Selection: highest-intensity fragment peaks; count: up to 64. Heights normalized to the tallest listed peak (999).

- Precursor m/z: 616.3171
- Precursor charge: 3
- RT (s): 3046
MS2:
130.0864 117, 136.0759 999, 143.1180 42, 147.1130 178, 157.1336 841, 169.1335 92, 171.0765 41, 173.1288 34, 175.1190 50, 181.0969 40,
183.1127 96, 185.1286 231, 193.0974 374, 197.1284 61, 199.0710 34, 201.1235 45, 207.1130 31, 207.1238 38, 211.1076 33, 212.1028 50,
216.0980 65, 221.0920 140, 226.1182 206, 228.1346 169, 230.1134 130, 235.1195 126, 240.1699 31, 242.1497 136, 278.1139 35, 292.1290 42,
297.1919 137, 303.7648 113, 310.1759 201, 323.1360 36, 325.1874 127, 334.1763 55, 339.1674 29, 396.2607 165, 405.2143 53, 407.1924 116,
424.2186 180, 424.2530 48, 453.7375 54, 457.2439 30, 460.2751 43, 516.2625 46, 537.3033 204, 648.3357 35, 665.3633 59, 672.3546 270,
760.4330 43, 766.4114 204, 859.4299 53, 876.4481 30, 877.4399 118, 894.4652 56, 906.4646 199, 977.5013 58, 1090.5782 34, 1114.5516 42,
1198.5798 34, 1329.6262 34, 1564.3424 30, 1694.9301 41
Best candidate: AIGYLNTGYQTQLNYK - 0.99
PTMs: none
Molecular formula: C84H127N21O26
Monoisotopic mass: 1845.9261 Da
Error: +1.8 ppm
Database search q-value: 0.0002
From protein: Alpha-2-macroglobulin (A2M, F6RI47)
Protein positions: 1007-1022
Protein's organism: Equus caballus
Order not fixed by the main ion series: A1-I2, L5-T7, G8-Y9
Interpreted peaks: y1-NH3 at 130.0864, Y immonium at 136.0759, y1 at 147.1130, a2 at 157.1336, b2 at 185.1286, int(GY-CO) at 193.0974, int(QT-H2O) at 212.1028, int(NT) at 216.0980, int(GY) at 221.0920, int(LN) at 228.1346, int(QT) at 230.1134, b3 at 242.1497, int(NY) at 278.1139, int(YQ) at 292.1290, y2 at 310.1759, int(IGY) at 334.1763, b4 at 405.2143, y3-NH3 at 407.1924, y3 at 424.2186, int(TQLN) at 457.2439, y4 at 537.3033, y5-NH3 at 648.3357, y5 at 665.3633, y6 at 766.4114, y7-NH3 at 877.4399, y7 at 894.4652, y9 at 1114.5516, y10-NH3 at 1198.5798

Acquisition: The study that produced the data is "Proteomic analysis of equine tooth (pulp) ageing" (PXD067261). The sample derives from Equus caballus. The enzyme used for digestion was trypsin. Measurements were performed with Q Exactive HF as the instrument.